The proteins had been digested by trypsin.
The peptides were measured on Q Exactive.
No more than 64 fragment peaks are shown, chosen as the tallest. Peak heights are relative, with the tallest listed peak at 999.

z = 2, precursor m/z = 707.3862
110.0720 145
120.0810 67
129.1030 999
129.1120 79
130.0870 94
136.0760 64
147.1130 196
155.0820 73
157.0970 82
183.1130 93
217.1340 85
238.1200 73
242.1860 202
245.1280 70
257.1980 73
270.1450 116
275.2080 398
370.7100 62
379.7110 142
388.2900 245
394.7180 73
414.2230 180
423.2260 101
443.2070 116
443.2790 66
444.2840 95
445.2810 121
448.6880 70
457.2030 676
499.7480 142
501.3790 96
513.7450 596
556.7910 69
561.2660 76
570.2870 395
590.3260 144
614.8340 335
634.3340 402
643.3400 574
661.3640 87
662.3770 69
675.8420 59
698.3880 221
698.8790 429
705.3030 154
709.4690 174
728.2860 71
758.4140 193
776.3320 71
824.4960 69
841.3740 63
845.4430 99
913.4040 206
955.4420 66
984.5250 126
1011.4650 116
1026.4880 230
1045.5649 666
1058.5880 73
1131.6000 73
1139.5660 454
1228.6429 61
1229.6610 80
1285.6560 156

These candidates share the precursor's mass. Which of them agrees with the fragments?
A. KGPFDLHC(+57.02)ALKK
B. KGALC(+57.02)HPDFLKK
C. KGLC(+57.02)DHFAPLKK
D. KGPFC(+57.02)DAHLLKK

Select D (KGPFC(+57.02)DAHLLKK). Matched b and y ions per candidate: 15 for A, 12 for B, 12 for C and 21 for D.

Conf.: very strong, 99%
Assigned peaks:
ion	m/z
y1	147.1130
y2	275.2080
y3	388.2900
y4	501.3790
y6	709.4690
y7	824.4960
y8	984.5250
y9	1131.6000
y10	1228.6429
y10^2+	614.8340
y11	1285.6560
y11^2+	643.3400
b6	705.3030
b7	776.3320
b8	913.4040
b8^2+	457.2030
b9	1026.4880
b9^2+	513.7450
b10	1139.5660
b10^2+	570.2870
b11^2+	634.3340
y1-18	129.1030
y1-17	130.0870
y2-18	257.1980
b8-17^2+	448.6880
parent-18^2+	698.3880
parent-17^2+	698.8790
internal-GP	155.0820
internal-PF-28	217.1340
internal-LK	242.1860
internal-PF	245.1280
internal-PFC(+57.02)DAH	728.2860
imm H	110.0720
imm F	120.0810